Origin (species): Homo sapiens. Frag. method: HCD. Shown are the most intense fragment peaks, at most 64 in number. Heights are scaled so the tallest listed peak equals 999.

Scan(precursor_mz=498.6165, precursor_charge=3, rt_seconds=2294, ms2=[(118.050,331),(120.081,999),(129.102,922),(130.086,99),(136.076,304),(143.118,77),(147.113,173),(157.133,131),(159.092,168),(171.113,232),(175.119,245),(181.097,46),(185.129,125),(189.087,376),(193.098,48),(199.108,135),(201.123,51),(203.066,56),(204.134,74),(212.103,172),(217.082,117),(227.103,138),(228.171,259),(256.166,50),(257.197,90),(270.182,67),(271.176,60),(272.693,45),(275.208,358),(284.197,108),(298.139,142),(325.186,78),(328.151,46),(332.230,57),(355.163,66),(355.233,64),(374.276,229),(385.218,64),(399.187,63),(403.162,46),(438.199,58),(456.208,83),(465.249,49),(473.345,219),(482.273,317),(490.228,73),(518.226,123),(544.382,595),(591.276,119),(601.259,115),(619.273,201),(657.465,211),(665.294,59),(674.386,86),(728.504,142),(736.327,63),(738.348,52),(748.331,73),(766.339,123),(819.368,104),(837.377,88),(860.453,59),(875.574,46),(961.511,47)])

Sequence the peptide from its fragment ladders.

The precursor appears at m/z 498.6165 with charge 3+; its neutral mass is 1492.828 Da.

For the y series, read from the C-terminus and start from water plus a proton (19.018):
y1 147.113: +128.095 = K
y2 275.208: +128.095 = K
y3 374.276: +99.068 = V
y4 473.345: +99.069 = V
y5 544.382: +71.037 = A
y6 657.465: +113.083 = L/I
y7 728.504: +71.039 = A
y8 875.574: +147.070 = F
Gap between the last y ion and the whole peptide (MH+): 618.26 = a gap of unknown composition

b ladder (N-terminus first), start = proton (1.007):
b2 199.108: +198.101 = possibly P + T
b3 328.151: +129.043 = E
b4 399.187: +71.036 = A
b5 456.208: +57.021 = G
b6 619.273: +163.065 = Y
b7 766.339: +147.066 = F
b8 837.377: +71.038 = A

Result: <198.101>EAGYFALAVVKK, incomplete where a mass is shown. L = Leu or Ile.

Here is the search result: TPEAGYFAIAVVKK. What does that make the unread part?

The gap of 198.101 is TP, calculated 198.100.
The peptide's calculated mass is 1492.829 Da.

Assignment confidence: 98%
Matched peaks:
* 147.113 = y(1)+ +K
* 275.208 = y(2)+ +K
* 374.276 = y(3)+ +V
* 473.345 = y(4)+ +V
* 544.382 = y(5)+ +A
* 272.693 = y(5)++
* 657.465 = y(6)+ +I
* 728.504 = y(7)+ +A
* 875.574 = y(8)+ +F
* 199.108 = b(2)+ +TP
* 328.151 = b(3)+ +E
* 399.187 = b(4)+ +A
* 456.208 = b(5)+ +G
* 619.273 = b(6)+ +Y
* 766.339 = b(7)+ +F
* 837.377 = b(8)+ +A
* 129.102 = y(1)-H2O+
* 130.086 = y(1)-NH3+
* 257.197 = y(2)-H2O+
* 181.097 = b(2)-H2O+
* 438.199 = b(5)-H2O+
* 601.259 = b(6)-H2O+
* 748.331 = b(7)-H2O+
* 819.368 = b(8)-H2O+
* 171.113 = a(2)+
* 591.276 = a(6)+
* 738.348 = a(7)+
* 157.133 = internal AI-CO
* 185.129 = internal AI
* 227.103 = internal PE
* 228.171 = internal VK
* 256.166 = internal AIA
* 270.182 = internal AVV
* 284.197 = internal IAV
* 298.139 = internal PEA
* 355.163 = internal PEAG
* 355.233 = internal AIAV
* 518.226 = internal PEAGY
* 665.294 = internal PEAGYF
* 120.081 = F immonium
* 136.076 = Y immonium